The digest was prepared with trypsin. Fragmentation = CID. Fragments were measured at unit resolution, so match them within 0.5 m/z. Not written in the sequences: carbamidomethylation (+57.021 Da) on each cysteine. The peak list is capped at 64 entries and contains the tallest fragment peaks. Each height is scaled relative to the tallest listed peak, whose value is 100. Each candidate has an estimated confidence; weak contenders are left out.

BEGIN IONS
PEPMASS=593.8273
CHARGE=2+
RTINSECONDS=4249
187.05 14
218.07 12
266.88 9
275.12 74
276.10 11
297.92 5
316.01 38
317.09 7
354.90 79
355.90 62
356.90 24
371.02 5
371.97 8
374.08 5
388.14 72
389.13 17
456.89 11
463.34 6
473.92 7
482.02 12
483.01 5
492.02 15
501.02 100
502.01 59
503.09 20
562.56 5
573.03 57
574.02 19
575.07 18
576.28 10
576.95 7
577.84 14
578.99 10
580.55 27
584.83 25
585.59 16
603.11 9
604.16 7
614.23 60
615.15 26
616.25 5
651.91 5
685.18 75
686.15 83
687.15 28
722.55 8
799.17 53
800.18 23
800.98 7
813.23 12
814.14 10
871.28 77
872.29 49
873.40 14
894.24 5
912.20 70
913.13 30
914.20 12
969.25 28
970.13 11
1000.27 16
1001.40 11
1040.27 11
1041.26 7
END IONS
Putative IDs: {"DAEWALLIGAK": "99%"}
Mods: none | Molecular formula: C55H87N13O16 | Calculated monoisotopic mass: 1185.6394 Da | Bonds covered: 9 of 10 | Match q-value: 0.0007 | Neutral mass: 1185.640 Da
Fragment annotation:
187.05 b2
218.07 y2
275.12 y3
297.92 b3-18
316.01 b3
371.02 y4-17
388.14 y4
389.13 y4 isotope
473.92 a4
501.02 y5
573.03 b5
574.02 b5 isotope
584.83 prec-18(2+)
614.23 y6
615.15 y6 isotope
685.18 y7
686.15 b6
687.15 b6 isotope
799.17 b7
800.18 b7 isotope
871.28 y8
872.29 y8 isotope
894.24 b8-18
912.20 b8
913.13 b8 isotope
969.25 b9
970.13 b9 isotope
1000.27 y9
1001.40 y9 isotope
1040.27 b10
1041.26 b10 isotope